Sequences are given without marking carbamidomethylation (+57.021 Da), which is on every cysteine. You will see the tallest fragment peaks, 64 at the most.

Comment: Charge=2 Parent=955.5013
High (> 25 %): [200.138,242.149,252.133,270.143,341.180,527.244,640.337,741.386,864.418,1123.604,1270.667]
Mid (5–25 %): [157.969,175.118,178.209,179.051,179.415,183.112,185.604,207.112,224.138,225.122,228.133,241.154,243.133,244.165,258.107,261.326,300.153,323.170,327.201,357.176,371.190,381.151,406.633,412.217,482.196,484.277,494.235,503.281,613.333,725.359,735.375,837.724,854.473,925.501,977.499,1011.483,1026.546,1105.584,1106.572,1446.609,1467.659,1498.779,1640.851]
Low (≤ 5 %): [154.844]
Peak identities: int(EI-18) 225.122; a(2) 242.149; int(EI) 243.133; b(2)-18 252.133; int(AAD) 258.107; b(2) 270.143; int(ADL) 300.153; b(3)-18 323.170; b(3) 341.180; int(NEI) 357.176; int(IAAD) 371.190; int(HNE) 381.151; b(4) 412.217; int(THNE) 482.196; int(PTALT) 484.277; int(HNEI) 494.235; y(4) 503.281; b(5) 527.244; b(6) 640.337; y(6) 741.386; y(7) 854.473; y(8) 925.501; y(9) 1026.546; y(10)-18 1105.584; y(10)-17 1106.572; y(10) 1123.604; b(12) 1270.667; y(13) 1498.779; y(15) 1640.851
Candidate: (ac)-NIAADLFPTALTHNEIK
How sure: fairly confident
Close rivals: none
Mods: acetylation on the N-terminus; Elemental formula: C86H136N22O27; Theoretical neutral mass: 1908.9945 Da; Bond coverage: 12 of 16; Protein: GAF domain-containing protein (Fjoh_4927, A5FA41); Neutral mass: 1908.988 Da; Stretches of unproven order: N1-I2, N14-K17

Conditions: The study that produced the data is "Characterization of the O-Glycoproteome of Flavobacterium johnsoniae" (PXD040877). The sample was sourced from Flavobacterium johnsoniae UW101. Sample details: strain: UW101; material: soluble fraction; extract: SDS-PAGE gel bands, trypsin digest. Enzymatic digestion was performed using trypsin. The instrument in this experiment was Orbitrap Fusion Lumos.